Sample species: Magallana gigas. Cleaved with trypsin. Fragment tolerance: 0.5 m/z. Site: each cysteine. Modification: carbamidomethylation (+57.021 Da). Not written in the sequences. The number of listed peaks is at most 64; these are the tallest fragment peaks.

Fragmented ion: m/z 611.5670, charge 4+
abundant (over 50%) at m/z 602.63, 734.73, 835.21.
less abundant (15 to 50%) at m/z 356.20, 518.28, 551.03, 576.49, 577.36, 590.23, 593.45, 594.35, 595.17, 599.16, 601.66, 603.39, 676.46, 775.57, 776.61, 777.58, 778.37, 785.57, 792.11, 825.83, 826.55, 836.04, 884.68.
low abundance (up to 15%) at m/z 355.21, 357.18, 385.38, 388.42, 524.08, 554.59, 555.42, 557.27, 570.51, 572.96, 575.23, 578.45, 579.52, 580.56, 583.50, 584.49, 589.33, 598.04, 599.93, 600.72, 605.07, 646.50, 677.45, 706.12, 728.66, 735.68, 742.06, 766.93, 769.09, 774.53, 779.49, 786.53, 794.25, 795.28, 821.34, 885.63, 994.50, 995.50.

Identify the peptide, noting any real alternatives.
1) IEGQGKPSGYHEQASVVVETVTK 0.99

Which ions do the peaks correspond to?
ion	m/z
y5	577.36
y6	676.46
y7	775.57
y21+++	734.73
b14++	742.06
b15++	785.57
b16++	835.21
b16+++	557.27
b17++	884.68
b15-H2O++	776.61
y5 isotope	578.45
y6 isotope	677.45